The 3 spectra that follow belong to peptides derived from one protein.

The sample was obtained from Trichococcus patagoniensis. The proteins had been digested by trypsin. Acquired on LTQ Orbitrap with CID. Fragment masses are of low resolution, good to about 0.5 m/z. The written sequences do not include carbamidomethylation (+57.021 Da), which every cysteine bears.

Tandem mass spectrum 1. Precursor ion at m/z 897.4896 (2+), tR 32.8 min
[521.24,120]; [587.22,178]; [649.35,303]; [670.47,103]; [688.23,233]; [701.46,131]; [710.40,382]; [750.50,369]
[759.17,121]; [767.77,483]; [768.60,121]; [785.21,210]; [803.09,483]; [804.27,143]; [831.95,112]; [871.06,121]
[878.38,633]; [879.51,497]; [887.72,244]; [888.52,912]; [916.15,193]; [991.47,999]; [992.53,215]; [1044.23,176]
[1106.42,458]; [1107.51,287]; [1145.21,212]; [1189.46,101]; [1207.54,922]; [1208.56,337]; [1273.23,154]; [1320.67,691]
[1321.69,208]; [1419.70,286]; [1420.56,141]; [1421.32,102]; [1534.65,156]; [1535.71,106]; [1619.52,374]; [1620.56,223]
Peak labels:
521.24,y4
649.35,y6 +GA
750.50,y7 +T
878.38,y8 +Q
991.47,y9 +I
1106.42,y10 +D
1207.54,y11 +T
1320.67,y12 +L
1419.70,y13 +V
710.40,y13 2+
1534.65,y14 +D
767.77,y14 2+
831.95,y15 2+ +K
587.22,b5
688.23,b6 +T
803.09,b7 +D
916.15,b8 +I
1044.23,b9 +Q
1619.52,b15
1189.46,y11-H2O
701.46,y13-H2O 2+
785.21,b7-H2O
888.52,parent-H2O 2+
804.27,b7 M+1
992.53,y9 M+1
1107.51,y10 M+1
1208.56,y11 M+1
1321.69,y12 M+1
1535.71,y14 M+1
1620.56,b15 M+1
ID: MKDVLTDIQTGAFAKR - 99%

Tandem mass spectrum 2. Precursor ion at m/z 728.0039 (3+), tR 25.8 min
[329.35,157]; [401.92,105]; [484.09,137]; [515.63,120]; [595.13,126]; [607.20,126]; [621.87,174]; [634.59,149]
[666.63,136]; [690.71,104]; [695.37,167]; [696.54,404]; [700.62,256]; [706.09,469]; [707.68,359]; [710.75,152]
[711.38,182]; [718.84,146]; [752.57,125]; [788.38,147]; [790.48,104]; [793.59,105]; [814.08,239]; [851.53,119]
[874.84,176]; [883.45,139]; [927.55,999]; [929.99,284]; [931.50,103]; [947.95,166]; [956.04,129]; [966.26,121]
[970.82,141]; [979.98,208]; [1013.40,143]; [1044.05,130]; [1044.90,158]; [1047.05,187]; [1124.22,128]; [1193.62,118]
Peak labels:
329.35,y3 +GPR
793.59,y7
1013.40,y9 +YG
607.20,y11 2+ +AE
695.37,b12 2+
927.55,b16 2+
956.04,b17 2+ +G
706.09,y13-H2O 2+
874.84,b15-H2O 2+
ID: M(+15.99)RYSISNTAEYGDYVSGPR - 99%

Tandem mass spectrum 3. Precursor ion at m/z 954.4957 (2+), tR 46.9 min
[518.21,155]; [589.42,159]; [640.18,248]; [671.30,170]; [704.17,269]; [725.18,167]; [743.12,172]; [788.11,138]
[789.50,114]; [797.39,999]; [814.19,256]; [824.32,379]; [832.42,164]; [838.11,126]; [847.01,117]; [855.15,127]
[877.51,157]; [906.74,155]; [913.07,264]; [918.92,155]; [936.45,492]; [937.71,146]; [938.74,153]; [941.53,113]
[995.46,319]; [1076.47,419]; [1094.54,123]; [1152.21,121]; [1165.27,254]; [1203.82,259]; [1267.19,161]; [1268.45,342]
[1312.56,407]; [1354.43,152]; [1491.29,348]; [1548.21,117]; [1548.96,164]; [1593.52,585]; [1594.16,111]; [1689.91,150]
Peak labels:
518.21,y5
704.17,y7 +DA
832.42,y8 +Q
995.46,y9 +Y
1094.54,y10 +V
1165.27,y11 +A
1312.56,y12 +F
1593.52,y15 +PAL
797.39,y15 2+
847.01,y16 2+ +V
743.12,b8
1076.47,b11 +AVY
725.18,b8-H2O
814.19,b9 or y8-H2O
ID: GSAVPALFAVYQDATGNAR - 99%

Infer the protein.
Ketol-acid reductoisomerase (NADP(+)) (ilvC, A0A2T5IKW6).

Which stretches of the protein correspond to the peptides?
GSAVPALFAVYQDATGNAR (143-161), MRYSISNTAEYGDYVSGPR (246-264), MKDVLTDIQTGAFAKR (274-289).

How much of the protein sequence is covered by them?
The covered part amounts to 54 of 331 residues (16%).